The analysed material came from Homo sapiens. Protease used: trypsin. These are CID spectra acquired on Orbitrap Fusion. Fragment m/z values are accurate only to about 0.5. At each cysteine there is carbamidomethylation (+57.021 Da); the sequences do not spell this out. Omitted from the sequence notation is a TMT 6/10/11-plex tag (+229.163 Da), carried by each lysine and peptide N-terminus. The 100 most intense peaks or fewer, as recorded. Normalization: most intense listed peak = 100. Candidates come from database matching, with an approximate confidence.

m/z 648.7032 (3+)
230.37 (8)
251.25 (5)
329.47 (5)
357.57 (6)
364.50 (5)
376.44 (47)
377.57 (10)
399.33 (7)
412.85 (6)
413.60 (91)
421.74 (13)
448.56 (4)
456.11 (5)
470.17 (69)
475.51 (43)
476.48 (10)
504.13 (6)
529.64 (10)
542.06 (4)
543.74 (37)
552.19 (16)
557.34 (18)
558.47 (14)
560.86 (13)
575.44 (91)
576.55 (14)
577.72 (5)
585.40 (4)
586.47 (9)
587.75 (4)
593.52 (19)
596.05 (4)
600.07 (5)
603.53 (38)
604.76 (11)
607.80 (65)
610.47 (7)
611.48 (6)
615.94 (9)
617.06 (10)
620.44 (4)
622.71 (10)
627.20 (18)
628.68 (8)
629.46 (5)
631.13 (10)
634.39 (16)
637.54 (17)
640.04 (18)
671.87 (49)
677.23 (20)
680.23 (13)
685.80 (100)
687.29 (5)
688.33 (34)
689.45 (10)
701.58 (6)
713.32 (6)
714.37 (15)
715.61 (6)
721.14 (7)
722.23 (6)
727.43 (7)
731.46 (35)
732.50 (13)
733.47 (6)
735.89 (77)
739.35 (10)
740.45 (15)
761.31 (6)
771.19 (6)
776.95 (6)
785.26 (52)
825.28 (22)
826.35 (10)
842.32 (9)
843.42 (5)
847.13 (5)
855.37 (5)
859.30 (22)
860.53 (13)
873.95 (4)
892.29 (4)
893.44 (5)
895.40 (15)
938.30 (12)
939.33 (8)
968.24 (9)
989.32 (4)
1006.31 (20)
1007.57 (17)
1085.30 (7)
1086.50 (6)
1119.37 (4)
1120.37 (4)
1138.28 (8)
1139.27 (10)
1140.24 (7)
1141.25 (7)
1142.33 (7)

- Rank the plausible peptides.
  TEDIHLFQQQVK (very high, 99%)

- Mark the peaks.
  376.44 y1
377.57 y1 13C
413.60 b5 2+
470.17 b6 2+
475.51 y2
476.48 y2 13C
543.74 b7 2+
557.34 b3-H2O
575.44 b3
576.55 b3 13C
585.40 y3-H2O
586.47 y3-NH3
603.53 y3
607.80 b8 2+
685.80 y9 2+
688.33 b4
689.45 b4 13C
714.37 y4-NH3
731.46 y4
732.50 y4 13C
785.26 b11 2+
825.28 b5
826.35 b5 13C
859.30 y5

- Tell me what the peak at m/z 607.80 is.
  The peak at m/z 607.80 belongs to b8 2+, i.e. the first 8 residues (TEDIHLFQ), charge 2+.